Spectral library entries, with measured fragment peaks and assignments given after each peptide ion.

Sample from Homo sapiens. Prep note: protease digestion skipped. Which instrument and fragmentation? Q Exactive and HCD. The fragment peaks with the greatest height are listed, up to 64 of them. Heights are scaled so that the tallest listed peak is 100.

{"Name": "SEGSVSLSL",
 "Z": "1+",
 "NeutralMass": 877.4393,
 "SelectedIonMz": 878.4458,
 "productMz": [70.066, 72.081, 73.065, 75.045, 84.081, 86.097, 87.045, 89.060, 103.039, 104.071, 110.071, 120.081, 122.081, 129.102, 131.070, 133.086, 136.076, 147.102, 149.081, 177.112, 201.088, 201.124, 203.127, 217.081, 219.134, 226.119, 229.118, 243.135, 244.129, 274.103, 290.196, 343.125, 361.134, 391.198, 414.199, 424.182, 430.172, 432.208, 442.193, 451.230, 460.202, 462.234, 501.208, 502.227, 503.246, 508.202, 511.213, 519.217, 522.304, 525.231, 529.225, 543.240, 547.240, 549.266, 550.299, 618.287, 620.340, 624.299, 630.331, 632.316, 642.306, 648.337, 650.313, 747.412],
 "rel": [34, 46, 49, 28, 71, 71, 29, 64, 78, 21, 21, 31, 27, 53, 44, 55, 19, 85, 29, 18, 16, 22, 21, 20, 29, 18, 16, 15, 33, 20, 37, 42, 24, 16, 18, 27, 21, 19, 55, 44, 22, 31, 17, 23, 16, 18, 28, 25, 20, 47, 33, 21, 22, 21, 65, 18, 25, 38, 32, 15, 30, 100, 20, 74],
 "label": ["", "Imm-V", "", "", "", "Imm-L/I", "", "", "", "", "", "", "", "", "", "", "", "", "", "", "", "y2-H2O", "", "b2", "y2", "", "", "", "", "b3", "", "b4-H2O", "b4", "", "", "", "", "a5", "b5-H2O", "", "b5", "", "", "", "", "", "", "", "", "", "b6-H2O", "", "b6", "", "", "", "", "", "", "", "b7-H2O", "", "", ""]}
Confidence: very strong